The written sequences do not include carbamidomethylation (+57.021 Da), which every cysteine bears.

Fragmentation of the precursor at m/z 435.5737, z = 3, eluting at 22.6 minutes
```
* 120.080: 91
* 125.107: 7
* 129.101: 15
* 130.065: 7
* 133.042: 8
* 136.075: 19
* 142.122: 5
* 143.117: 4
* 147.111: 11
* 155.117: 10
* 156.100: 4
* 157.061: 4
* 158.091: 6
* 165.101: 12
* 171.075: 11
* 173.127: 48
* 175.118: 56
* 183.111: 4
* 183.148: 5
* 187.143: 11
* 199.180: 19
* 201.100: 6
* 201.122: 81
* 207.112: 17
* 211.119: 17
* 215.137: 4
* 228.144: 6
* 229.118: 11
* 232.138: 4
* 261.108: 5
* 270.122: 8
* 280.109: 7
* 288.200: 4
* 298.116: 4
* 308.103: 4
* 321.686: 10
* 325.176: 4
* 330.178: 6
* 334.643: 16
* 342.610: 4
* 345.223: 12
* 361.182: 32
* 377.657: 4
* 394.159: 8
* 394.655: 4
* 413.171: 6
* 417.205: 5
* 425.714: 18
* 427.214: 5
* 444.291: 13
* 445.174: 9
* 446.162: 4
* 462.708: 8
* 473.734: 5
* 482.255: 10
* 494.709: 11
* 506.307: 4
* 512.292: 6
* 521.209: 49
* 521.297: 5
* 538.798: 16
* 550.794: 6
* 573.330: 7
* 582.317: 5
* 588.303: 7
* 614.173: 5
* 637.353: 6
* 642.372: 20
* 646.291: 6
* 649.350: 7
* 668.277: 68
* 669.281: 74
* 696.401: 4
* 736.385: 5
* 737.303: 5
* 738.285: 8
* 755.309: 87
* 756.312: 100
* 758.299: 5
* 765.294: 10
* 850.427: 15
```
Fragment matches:
y1-NH3 158.09
y1 175.12
a2 201.12
b2 229.12
y2 288.20
y5 2+ 325.18
y7-NH3 2+ 417.21
y7 2+ 425.71
y8 2+ 482.26
y4 512.29
y9 2+ 538.80
y5 649.35
y7 850.43
Putative IDs: {"DILISNHSHLR": "99%"}
Chemical formula: C56H93N19O17 | Precursor mass error: -0.3 ppm | Matched intensity: 19% | Source protein: Cnd1 domain-containing protein (evl-14, G5EC05) | Taxon: Caenorhabditis elegans | Stretches of unproven order: D1-I2, S5-N6, S8-H9

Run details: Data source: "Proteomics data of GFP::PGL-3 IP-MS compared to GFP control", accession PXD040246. Derived from Caenorhabditis elegans. The sample: material: embryos; treatment: heat stress (26 °C); extract: GFP-Trap immunoprecipitation. Digested with trypsin. The mass spectrometer used was Orbitrap Exploris 480, with HCD as the fragmentation method.